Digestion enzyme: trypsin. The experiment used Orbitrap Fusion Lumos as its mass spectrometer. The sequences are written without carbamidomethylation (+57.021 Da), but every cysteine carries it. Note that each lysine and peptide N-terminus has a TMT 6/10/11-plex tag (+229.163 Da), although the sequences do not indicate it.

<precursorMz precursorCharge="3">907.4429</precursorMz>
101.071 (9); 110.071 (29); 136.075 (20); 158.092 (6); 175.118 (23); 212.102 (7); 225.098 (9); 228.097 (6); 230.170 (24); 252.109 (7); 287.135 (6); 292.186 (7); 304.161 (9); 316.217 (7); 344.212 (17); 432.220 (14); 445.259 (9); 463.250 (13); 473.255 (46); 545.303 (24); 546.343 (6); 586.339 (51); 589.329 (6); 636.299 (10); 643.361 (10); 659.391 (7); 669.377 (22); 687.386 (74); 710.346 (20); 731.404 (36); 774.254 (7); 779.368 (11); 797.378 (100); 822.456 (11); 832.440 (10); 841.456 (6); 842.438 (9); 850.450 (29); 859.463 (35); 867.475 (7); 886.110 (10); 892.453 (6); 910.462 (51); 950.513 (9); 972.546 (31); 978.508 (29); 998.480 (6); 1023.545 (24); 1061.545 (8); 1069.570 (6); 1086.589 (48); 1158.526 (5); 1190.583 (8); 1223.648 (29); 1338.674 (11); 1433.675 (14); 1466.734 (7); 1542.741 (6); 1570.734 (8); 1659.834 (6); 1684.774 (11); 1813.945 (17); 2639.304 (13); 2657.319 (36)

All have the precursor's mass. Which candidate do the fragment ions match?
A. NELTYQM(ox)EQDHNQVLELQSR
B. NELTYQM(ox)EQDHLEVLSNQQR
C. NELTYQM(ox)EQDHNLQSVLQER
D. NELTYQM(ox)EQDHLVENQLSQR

NELTYQM(ox)EQDHNLQSVLQER, listed as C. Matched b and y ions stand at 12 for A, 11 for B, 17 for C and 11 for D.

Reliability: 99%
Assignments:
Imm-Q: 101.071
Imm-H: 110.071
Imm-Y: 136.075
y1-NH3: 158.092
y1: 175.118
whole tag: 230.170
int HN: 252.109
y2-NH3: 287.135
y2: 304.161
a1: 316.217
b1: 344.212
y3: 432.220
a2: 445.259
b2: 473.255
y4: 545.303
b3: 586.339
a4: 659.391
b4-H2O: 669.377
b4: 687.386
y6: 731.404
a5: 822.456
b5-H2O: 832.440
y7-H2O: 841.456
y7-NH3: 842.438
b5: 850.450
y7: 859.463
parent-CH4SO³⁺: 886.110
a6: 950.513
y8: 972.546
b6: 978.508
b7-CH4SO: 1061.545
y9-NH3: 1069.570
y9: 1086.589
b8-CH4SO: 1190.583
y10: 1223.648
y11: 1338.674
b10-CH4SO: 1433.675
y12: 1466.734
b11-CH4SO: 1570.734
b12-CH4SO: 1684.774